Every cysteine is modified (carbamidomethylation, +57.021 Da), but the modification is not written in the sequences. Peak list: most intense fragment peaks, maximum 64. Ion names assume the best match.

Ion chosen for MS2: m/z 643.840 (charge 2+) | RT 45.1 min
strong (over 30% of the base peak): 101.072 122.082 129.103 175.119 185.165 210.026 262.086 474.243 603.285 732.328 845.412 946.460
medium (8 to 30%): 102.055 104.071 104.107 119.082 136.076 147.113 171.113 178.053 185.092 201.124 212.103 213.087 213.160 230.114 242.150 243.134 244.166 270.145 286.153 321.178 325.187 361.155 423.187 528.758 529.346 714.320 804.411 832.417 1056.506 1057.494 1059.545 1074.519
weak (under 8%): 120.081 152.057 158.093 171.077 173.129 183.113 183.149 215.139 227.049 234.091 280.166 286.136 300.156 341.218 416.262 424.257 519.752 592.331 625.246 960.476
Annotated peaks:
mz,ion
175.119,y1 +R
474.243,y4 +GNQ
603.285,y5 +E
732.328,y6 +E
845.412,y7 +L
946.460,y8 +T
1074.519,y9 +Q
213.160,b2 +VI
341.218,b3 +Q
158.093,y1-NH3
286.153,y2-NH3
714.320,y6-H2O
1056.506,y9-H2O
1057.494,y9-NH3
528.758,y9-H2O++
424.257,b4-H2O
185.165,a2
101.072,Imm-Q
102.055,Imm-E
Shortlist:
- VIQTLEEGNQR: 0.99
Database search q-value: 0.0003
Stretches of unproven order: V1-I2, G8-Q10

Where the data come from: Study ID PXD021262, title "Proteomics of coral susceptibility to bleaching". Sample details: organism: Montipora capitata; material: coral tissue and skeletal matrix. Protein digestion was performed with trypsin. Precursors were fragmented using HCD; instrument: Q Exactive.